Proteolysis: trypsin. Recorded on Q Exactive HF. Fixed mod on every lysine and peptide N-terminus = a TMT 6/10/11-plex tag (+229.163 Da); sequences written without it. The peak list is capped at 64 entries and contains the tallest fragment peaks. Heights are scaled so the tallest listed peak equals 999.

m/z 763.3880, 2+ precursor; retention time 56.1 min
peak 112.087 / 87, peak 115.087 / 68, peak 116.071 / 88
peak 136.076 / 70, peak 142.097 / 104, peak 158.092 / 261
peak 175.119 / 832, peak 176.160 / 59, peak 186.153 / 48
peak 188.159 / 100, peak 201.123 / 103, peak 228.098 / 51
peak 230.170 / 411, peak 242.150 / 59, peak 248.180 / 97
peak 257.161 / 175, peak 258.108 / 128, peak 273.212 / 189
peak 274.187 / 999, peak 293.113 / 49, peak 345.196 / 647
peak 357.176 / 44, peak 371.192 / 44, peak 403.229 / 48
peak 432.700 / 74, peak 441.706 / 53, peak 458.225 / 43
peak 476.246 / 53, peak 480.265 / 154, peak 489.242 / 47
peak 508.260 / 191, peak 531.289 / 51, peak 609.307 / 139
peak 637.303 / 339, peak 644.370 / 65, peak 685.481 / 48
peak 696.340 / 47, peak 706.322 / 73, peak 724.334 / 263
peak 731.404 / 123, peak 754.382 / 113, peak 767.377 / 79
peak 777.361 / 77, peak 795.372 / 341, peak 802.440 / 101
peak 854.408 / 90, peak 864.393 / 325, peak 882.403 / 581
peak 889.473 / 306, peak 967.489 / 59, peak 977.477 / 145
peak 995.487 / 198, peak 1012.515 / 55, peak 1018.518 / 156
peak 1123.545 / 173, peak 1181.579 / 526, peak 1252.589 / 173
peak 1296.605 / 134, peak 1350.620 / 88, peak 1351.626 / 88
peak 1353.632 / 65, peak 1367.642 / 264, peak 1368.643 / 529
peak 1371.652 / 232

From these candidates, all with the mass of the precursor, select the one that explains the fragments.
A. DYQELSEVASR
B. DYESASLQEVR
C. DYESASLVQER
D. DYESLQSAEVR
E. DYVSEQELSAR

B
b and y ions that find a matching peak: 5 for A, 19 for B, 15 for C, 13 for D and 5 for E.

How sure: 99%
Annotation:
mz,ion
112.087,imm R-NH3
136.076,imm Y
158.092,y1-NH3
175.119,y1
201.123,int(SL)
230.170,tag ion
242.150,int(LQ)
257.161,y2-NH3
258.108,int(QE)
274.187,y2
293.113,int(YE)
345.196,b1
357.176,int(QEV)
371.192,int(LQE)
403.229,y3
458.225,int(SLQE)
480.265,a2
508.260,b2
531.289,y4
609.307,a3
637.303,b3
644.370,y5
696.340,a4
706.322,b4-H2O
724.334,b4
731.404,y6
754.382,precursor-H2O 2+
767.377,a5
777.361,b5-H2O
795.372,b5
802.440,y7
854.408,a6
864.393,b6-H2O
882.403,b6
889.473,y8
967.489,a7
977.477,b7-H2O
995.487,b7
1018.518,y9
1123.545,b8
1181.579,y10
1252.589,b9